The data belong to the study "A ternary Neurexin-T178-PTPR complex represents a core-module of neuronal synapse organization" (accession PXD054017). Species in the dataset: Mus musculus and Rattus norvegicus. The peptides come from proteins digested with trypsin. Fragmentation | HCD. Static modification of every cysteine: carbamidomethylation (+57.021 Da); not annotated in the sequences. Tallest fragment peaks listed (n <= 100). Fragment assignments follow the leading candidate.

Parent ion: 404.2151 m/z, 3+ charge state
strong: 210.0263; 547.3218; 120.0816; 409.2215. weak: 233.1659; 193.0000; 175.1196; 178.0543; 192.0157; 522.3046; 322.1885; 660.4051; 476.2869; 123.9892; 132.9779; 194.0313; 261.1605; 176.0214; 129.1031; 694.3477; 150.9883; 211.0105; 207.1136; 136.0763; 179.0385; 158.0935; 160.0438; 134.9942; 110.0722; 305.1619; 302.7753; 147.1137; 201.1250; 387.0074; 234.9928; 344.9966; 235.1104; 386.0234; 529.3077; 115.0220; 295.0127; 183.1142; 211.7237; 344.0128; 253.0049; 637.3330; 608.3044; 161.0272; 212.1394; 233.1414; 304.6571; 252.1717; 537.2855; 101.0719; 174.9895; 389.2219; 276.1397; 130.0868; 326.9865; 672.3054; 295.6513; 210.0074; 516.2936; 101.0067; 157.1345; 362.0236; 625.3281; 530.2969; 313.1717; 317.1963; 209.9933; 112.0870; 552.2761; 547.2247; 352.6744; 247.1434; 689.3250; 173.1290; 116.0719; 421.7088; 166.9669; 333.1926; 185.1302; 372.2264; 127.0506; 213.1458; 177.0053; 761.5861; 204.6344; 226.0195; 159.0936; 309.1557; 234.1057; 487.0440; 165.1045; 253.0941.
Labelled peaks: y1 175.1196, y2 322.1885, y3 409.2215, y4 522.3046, y5 637.3330, y6 694.3477, b2 276.1397, b3 389.2219, b6 689.3250, y1-NH3 158.0935, y2-NH3 305.1619, b2-CH4SO 212.1394, b6-CH4SO 625.3281, b6-NH3 672.3054, immonium Q 101.0719, immonium R-NH3 112.0870, immonium F 120.0816
Rank 1: M[Oxidation]KLQGDLSFR, near certain
Modifications: oxidation on M1
Precursor mass error: +4.8 ppm
Explained intensity: 26%
Cleavages seen: 8 of 9
Precursor neutral mass: 1209.623 Da
Order taken from the database: M1-K2